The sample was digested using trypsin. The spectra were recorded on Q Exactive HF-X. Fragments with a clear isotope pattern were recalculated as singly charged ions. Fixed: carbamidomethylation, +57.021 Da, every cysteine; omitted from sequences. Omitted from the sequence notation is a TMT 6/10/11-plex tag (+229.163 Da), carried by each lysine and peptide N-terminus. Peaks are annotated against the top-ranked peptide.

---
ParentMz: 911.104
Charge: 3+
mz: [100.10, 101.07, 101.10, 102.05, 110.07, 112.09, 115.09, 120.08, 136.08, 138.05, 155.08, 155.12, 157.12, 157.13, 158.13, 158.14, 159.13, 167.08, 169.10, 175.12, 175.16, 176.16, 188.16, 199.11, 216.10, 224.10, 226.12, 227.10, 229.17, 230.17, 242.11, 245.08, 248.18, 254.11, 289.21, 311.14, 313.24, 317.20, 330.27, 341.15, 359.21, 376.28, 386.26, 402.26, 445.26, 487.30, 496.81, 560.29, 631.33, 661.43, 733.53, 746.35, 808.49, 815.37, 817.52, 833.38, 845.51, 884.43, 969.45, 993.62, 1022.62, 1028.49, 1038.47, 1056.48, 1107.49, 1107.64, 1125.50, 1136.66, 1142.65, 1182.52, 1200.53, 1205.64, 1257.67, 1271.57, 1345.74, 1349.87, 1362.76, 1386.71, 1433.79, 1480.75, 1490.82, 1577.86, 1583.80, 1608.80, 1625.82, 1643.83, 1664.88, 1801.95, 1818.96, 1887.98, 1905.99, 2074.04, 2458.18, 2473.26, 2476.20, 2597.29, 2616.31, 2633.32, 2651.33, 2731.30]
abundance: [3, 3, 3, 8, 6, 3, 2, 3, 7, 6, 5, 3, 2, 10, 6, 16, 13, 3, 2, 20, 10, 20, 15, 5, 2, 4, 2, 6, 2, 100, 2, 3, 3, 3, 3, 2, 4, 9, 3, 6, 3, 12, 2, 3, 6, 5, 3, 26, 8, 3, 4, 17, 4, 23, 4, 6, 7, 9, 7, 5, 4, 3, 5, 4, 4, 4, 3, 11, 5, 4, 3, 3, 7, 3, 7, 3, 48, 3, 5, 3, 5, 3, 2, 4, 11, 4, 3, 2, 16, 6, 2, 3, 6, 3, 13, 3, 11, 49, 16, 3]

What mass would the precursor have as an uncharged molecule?
2730.290 Da = 3 × (m/z − 1.00728).

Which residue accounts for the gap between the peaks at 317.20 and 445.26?
Gap 128.06: glutamine (Q), residue mass 128.06.

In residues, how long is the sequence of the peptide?
21 amino acid residues.

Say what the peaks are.
101.07  immonium Q
102.05  immonium E
112.09  immonium R-NH3
120.08  immonium F
175.12  y(1)
216.10  internal-SGA
224.10  internal-PGS-H2O
226.12  internal-GAP
230.17  cleaved tag
242.11  internal-PGS
289.21  a(1)
317.20  b(1)
341.15  internal-PEN
445.26  b(2)
560.29  b(3)
631.33  b(4)
746.35  b(5)
808.49  y(4)
815.37  b(6)-H3PO4
969.45  b(8)-H3PO4
1022.62  y(6)
1056.48  b(9)-H3PO4
1136.66  y(7)
1200.53  b(11)-H3PO4
1271.57  b(12)-H3PO4
1345.74  y(9)-NH3
1362.76  y(9)
1433.79  y(10)
1490.82  y(11)
1577.86  y(12)
1664.88  y(13)
1818.96  y(15)
1887.98  y(16)-H3PO4
2074.04  y(18)-H3PO4
2731.30  precursor

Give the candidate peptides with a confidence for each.
* SQDADS[Phospho]PGSSGAPENLTFKER - secure

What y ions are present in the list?
y1, y4, y6, y7, y9, y10, y11, y12, y13 and y15.

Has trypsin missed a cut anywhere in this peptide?
1; cleavage was missed after K19.

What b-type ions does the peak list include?
b1, b2, b3, b4 and b5.